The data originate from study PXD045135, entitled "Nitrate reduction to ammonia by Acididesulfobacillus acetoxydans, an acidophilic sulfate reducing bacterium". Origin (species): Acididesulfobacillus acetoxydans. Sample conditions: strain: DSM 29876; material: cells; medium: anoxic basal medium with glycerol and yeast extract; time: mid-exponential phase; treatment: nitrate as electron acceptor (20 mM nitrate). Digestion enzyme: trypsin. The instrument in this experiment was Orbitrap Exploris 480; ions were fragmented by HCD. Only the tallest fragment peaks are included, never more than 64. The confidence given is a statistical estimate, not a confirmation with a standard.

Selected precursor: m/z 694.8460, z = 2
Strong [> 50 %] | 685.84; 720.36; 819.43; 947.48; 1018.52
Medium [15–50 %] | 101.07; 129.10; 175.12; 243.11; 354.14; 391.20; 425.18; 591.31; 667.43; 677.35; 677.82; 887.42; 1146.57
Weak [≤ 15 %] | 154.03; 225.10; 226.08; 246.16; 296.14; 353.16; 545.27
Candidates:
1) QNQAQVESLSER | near certain, 99%
Monoisotopic mass: 1387.6692 Da; Error: +6.0 ppm; From protein: Stage 0 sporulation protein A homolog (DEACI_0567, A0A8S0XBP4); Taxon: Acididesulfobacillus acetoxydans; Neutral mass: 1387.677 Da; Residues whose order the peaks leave open: Q1-N2, S8-L9, S10-E11
Assigned peaks:
* 101.07 = a1
* 175.12 = y1
* 225.10 = b2-H2O
* 226.08 = b2-NH3
* 243.11 = b2
* 353.16 = b3-H2O
* 354.14 = b3-NH3
* 391.20 = y3
* 425.18 = b4-NH3
* 591.31 = y5
* 685.84 = prec-H2O++
* 720.36 = y6
* 819.43 = y7
* 947.48 = y8
* 1018.52 = y9